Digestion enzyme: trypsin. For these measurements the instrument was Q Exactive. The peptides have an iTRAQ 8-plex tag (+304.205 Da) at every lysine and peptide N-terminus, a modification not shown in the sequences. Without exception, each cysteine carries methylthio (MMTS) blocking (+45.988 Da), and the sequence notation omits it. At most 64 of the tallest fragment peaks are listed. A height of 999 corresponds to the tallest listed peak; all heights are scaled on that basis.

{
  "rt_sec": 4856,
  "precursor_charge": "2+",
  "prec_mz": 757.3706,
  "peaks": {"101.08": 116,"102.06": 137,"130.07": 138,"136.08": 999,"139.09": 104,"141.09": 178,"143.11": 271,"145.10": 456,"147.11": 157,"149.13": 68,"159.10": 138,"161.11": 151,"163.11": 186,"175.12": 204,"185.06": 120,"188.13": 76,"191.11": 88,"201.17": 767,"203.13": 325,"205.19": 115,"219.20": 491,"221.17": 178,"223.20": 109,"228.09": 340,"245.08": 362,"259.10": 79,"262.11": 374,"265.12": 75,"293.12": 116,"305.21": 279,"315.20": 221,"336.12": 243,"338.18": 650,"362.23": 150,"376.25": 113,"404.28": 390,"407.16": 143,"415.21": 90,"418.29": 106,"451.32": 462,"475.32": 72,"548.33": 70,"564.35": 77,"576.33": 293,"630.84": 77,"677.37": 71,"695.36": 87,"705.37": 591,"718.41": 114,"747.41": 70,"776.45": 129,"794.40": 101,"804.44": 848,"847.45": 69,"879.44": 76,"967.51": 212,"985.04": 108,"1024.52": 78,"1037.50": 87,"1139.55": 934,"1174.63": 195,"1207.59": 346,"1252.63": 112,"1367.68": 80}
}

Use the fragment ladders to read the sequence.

The uncharged mass of the precursor at m/z 757.3706 (2+) is 1512.727 Da.

b fragments, read from the N-terminus, starting with one proton (1.007):
b1 404.28: +403.27 = V with the terminal +304.21
b3 576.33: +172.05 = perhaps D + G (order unknown)
b4 705.37: +129.04 = E
b5 804.44: +99.07 = V
b6 967.51: +163.07 = Y
b7 1024.52: +57.01 = G
b8 1139.55: +115.03 = D
b9 1252.63: +113.08 = L/I
Beyond the last b ion, up to the whole peptide (MH+, less water): 243.09 = perhaps D + Q, or E + N, or G + W (order unknown)

Reading, N- to C-terminus: V[172.05]EVYGDL[243.09] (unresolved stretches are given as masses). Each L may be isoleucine.

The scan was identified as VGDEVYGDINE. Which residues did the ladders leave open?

Gap 172.05 -> GD (172.048)
Gap 243.09 -> NE (243.086)
Total: 1512.725 Da calculated, 1512.727 Da from the precursor.

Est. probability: 0.99
Assigned peaks:
136.08 imm Y
245.08 y2-NH3
262.11 y2
305.21 intact tag
404.28 b1
548.33 a3
576.33 b3
677.37 a4
705.37 b4
804.44 b5
967.51 b6
1024.52 b7
1139.55 b8
1252.63 b9